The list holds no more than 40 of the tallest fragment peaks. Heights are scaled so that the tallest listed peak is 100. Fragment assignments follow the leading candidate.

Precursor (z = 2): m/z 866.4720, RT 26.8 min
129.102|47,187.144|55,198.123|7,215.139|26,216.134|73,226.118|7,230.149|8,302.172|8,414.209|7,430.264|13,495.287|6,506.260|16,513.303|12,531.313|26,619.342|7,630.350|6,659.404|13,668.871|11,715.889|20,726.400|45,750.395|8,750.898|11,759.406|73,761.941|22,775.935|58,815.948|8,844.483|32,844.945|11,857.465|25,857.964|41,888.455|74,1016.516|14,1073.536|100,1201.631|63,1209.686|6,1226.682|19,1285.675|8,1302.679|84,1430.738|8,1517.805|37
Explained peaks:
| m/z | ion |
|---|---|
| 506.26 | y4 |
| 888.46 | y7 +PRE |
| 1016.52 | y8 +Q |
| 1073.54 | y9 +G |
| 1201.63 | y10 +K |
| 1302.68 | y11 +T |
| 715.89 | y12++ +K |
| 1517.81 | y13 +S |
| 759.41 | y13++ |
| 815.95 | y14++ +I |
| 215.14 | b2 +TI |
| 302.17 | b3 +S |
| 430.26 | b4 +K |
| 531.31 | b5 +T |
| 659.40 | b6 +K |
| 844.48 | b8 +GQ |
| 1226.68 | b11 +PRE |
| 726.40 | b13++ +PQ |
| 775.94 | b14++ +V |
| 750.40 | y13-H2O++ |
| 750.90 | y13-NH3++ |
| 513.30 | b5-H2O |
| 187.14 | a2 |
| 857.47 | precursor-H2O++ |
| 857.96 | precursor-NH3++ |
| 198.12 | internal QP-CO |
| 216.13 | internal SK |
| 226.12 | internal QP |
| 230.15 | internal KT |
Interpretation: TISKTKGQPREPQVY [99%]
Mods: none; Molecular formula: C76H126N22O24; Precursor mass error: -1.2 ppm; Share of listed intensity explained: 87%; Cleavages seen: 11 of 14; Precursor neutral mass: 1730.929 Da

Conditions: Organism of origin: Homo sapiens. For these spectra the fragmentation method was HCD.